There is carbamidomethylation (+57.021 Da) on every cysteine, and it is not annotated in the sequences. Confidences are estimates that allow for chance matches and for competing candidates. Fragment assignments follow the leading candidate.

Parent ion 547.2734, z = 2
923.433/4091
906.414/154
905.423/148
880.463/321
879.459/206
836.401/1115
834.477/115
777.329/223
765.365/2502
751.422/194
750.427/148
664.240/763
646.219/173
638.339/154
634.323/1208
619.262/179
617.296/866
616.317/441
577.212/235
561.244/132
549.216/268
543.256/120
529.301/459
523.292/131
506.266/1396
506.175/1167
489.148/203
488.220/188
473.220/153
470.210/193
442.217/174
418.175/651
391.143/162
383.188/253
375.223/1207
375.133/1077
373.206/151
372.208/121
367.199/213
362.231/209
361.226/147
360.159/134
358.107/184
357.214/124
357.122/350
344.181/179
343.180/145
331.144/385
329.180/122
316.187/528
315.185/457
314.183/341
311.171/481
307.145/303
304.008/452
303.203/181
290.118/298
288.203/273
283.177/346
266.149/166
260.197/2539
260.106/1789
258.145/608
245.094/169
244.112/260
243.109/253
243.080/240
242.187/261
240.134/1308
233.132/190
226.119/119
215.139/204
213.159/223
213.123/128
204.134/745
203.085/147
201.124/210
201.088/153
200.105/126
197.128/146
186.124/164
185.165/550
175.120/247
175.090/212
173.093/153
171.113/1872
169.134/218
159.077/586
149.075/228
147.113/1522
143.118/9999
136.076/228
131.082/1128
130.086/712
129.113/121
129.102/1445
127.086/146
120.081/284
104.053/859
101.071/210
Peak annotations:
- 147.11: y(1)
- 260.20: y(2)
- 375.22: y(3)
- 506.27: y(4)
- 634.32: y(5)
- 765.37: y(6)
- 383.19: y(6)(2+)
- 836.40: y(7)
- 923.43: y(8)
- 171.11: b(2)
- 258.15: b(3)
- 329.18: b(4)
- 129.10: y(1)-H2O
- 130.09: y(1)-NH3
- 242.19: y(2)-H2O
- 357.21: y(3)-H2O
- 616.32: y(5)-H2O
- 617.30: y(5)-NH3
- 905.42: y(8)-H2O
- 906.41: y(8)-NH3
- 240.13: b(3)-H2O
- 311.17: b(4)-H2O
- 143.12: a(2)
- 131.08: internal SA-CO
- 159.08: internal SA
- 175.09: internal AM-CO
- 201.12: internal IS
- 203.09: internal AM
- 260.11: internal MQ
- 290.12: internal SAM
- 331.14: internal AMQ
- 360.16: internal MDI
- 375.13: internal QMD
- 418.18: internal SAMQ
- 488.22: internal QMDI
- 506.18: internal MQMD
- 101.07: imm(Q)
- 104.05: imm(M)
Peptide: GISAMQMDIK (high)
Modifications: none
Chemical formula: C45H80N12O15S2
Precursor error: +1.4 ppm
Measured neutral mass: 1092.532 Da
Stretches of unproven order: G1-I2

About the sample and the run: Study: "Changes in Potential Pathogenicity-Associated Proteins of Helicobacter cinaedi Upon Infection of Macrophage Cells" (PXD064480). organism=Helicobacter cinaedi CCUG 18818 = ATCC BAA-847. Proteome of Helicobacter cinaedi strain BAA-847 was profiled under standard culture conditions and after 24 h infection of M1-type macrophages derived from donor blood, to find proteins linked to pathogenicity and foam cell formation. Bacterial cells lysed in SDS/urea, reduced with DTT, alkylated with iodoacetamide, trypsin digested, StageTip desalted; nanoLC on 50 cm C18 column, Q Exactive HF-X DDA top-15 HCD; Mascot and X! Tandem search. Experimental condition: strain: ATCC BAA-847. The proteins were cleaved with trypsin.